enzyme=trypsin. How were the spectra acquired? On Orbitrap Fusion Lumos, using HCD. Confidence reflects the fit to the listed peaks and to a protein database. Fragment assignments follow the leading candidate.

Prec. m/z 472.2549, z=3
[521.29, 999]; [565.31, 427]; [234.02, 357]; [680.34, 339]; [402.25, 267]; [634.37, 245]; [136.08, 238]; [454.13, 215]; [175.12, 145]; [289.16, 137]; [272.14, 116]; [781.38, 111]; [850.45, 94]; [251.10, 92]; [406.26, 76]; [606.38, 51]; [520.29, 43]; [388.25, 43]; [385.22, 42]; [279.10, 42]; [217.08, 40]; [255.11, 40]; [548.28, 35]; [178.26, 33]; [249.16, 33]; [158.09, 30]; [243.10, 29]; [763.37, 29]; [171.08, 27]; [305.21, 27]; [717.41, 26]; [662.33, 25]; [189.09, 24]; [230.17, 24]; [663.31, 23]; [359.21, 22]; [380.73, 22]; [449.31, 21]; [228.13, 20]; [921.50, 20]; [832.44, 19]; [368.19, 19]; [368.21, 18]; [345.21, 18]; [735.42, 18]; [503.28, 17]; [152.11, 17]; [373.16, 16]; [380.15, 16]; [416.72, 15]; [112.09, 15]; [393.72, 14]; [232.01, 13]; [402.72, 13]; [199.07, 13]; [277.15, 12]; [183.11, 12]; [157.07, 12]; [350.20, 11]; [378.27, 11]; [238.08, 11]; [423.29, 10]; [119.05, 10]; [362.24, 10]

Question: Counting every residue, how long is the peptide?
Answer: It has 9 residues.

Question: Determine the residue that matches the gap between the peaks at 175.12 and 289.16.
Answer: A gap of 114.04 fits asparagine (N), residue mass 114.04.

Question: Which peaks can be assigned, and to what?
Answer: 112.09: immonium R-NH3, 136.08: immonium Y, 158.09: y1-NH3, 175.12: y1, 189.09: internal TD-CO, 199.07: internal TD-H2O, 217.08: internal TD, 228.13: internal LN, 249.16: internal YL-CO, 251.10: internal DY-CO, 272.14: y2-NH3, 277.15: internal YL, 279.10: internal DY, 289.16: y2, 305.21: tag ion, 378.27: a1, 380.15: internal TDY, 385.22: y3-NH3, 402.25: y3, 406.26: b1, 503.28: b2-H2O, 521.29: b2, 548.28: y4-NH3, 565.31: y4, 606.38: a3, 634.37: b3, 662.33: y5-H2O, 663.31: y5-NH3, 680.34: y5, 717.41: b4-H2O, 735.42: b4, 763.37: y6-H2O, 781.38: y6, 832.44: b5-H2O, 850.45: b5

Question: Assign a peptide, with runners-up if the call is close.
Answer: (tmtpro)-TDLTDYLNR
Conf.: high

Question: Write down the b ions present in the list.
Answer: b1, b2, b3, b4 and b5.